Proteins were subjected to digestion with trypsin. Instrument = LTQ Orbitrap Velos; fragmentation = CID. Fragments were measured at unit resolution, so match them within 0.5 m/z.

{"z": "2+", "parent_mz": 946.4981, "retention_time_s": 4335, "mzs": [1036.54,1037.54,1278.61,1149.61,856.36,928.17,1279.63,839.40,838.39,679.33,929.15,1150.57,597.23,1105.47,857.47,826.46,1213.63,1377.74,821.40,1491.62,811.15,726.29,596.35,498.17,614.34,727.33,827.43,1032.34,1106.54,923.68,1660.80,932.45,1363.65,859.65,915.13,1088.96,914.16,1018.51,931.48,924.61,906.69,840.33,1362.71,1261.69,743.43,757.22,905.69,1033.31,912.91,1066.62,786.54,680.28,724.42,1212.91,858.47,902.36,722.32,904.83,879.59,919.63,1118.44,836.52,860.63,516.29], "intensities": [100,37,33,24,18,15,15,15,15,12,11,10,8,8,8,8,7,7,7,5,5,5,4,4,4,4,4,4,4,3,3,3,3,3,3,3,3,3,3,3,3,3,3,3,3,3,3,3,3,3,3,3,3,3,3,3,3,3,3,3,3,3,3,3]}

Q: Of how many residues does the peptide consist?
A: 17 residues in total.

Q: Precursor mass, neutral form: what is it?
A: A neutral mass of 1890.982 Da follows from (m/z − 1.00728) × 2.

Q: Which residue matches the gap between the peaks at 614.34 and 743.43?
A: Peak-to-peak difference 129.09; matches glutamate (E), residue mass 129.04.

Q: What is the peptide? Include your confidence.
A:
- TAVENVELPLFYQGVGR (confidence 99%)

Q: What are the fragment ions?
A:
1036.54	y9
1037.54	y9 isotope
1278.61	y11
1149.61	y10
856.36	b8
1279.63	y11 isotope
839.40	b8-17
838.39	b8-18
679.33	y6
1150.57	y10 isotope
597.23	b6-17
857.47	b8 isotope
826.46	y7
1213.63	b11
1377.74	y12
726.29	b7-17
596.35	b6-18
498.17	b5-17
614.34	b6
827.43	y7 isotope
1660.80	b15
1018.51	y9-18
840.33	b8-17 isotope
1261.69	y11-17
743.43	b7
1066.62	b10
680.28	y6 isotope
516.29	y5

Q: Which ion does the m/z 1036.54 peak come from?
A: What appears at m/z 1036.54 is y9, namely the last 9 residues (PLFYQGVGR), charge 1+.

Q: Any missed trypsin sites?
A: No missed sites.

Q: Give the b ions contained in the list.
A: b6, b7, b8, b10, b11 and b15.